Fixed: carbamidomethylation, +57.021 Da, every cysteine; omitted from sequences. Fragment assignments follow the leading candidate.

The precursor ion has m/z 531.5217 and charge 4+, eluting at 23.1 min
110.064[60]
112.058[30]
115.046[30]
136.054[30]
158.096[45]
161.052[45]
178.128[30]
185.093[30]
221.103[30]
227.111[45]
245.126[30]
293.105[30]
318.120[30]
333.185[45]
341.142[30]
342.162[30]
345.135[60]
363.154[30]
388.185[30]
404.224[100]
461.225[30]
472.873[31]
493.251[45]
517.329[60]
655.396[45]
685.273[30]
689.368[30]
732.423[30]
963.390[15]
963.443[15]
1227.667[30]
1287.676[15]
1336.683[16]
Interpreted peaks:
- 333.185: y3 +ASR
- 404.224: y4 +A
- 517.329: y5 +I
- 689.368: y7 +GD
- 493.251: b4
- 158.096: y1-NH3
- 245.126: y2-NH3
- 363.154: b3-NH3
- 341.142: int. PEN
First choice: NQHIVRPENSASTGDIAASR
Assignment confidence: good, 90%
Formula: C86H143N31O32
Monoisotopic mass: 2122.0515 Da
Backbone bonds with an ion: 5 of 19
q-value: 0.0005
Stretches of unproven order: N1-I4, V5-T13, G14-D15, A18-R20

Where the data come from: Proteins were subjected to digestion with trypsin.